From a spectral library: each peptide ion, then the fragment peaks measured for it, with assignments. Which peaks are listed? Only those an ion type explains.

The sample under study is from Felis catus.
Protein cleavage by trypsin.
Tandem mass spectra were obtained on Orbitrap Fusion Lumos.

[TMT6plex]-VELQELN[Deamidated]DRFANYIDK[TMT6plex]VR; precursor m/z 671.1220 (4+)
• [120.080,42] = imm. F
• [136.075,47] = imm. Y
• [175.118,60] = y1
• [230.169,164] = whole tag
• [301.243,28] = a1
• [316.226,187] = y3 2+
• [329.238,56] = b1
• [430.283,30] = y5 2+
• [458.280,87] = b2
• [504.294,164] = y10 3+
• [542.636,999] = y11 3+
• [568.833,31] = y7 2+
• [571.364,88] = b3
• [580.979,211] = y12 3+
• [604.352,47] = y8 2+
• [618.673,110] = y13 3+
• [664.356,27] = b9 2+
• [666.622,36] = prec-H2O 4+
• [677.887,86] = y9 2+
• [699.422,76] = b4
• [729.446,35] = y4-NH3
• [742.061,26] = y16 3+
• [785.081,49] = y17 3+
• [804.943,26] = y11-NH3 2+
• [813.450,83] = y11 2+
• [828.466,182] = b5
• [830.430,47] = b12 2+
• [836.451,47] = b17 3+
• [862.454,59] = y12-NH3 2+
• [870.963,100] = y12 2+
• [941.551,50] = b6
• [1026.020,67] = b15 2+
• [1056.576,283] = b7
Confidence: 0.99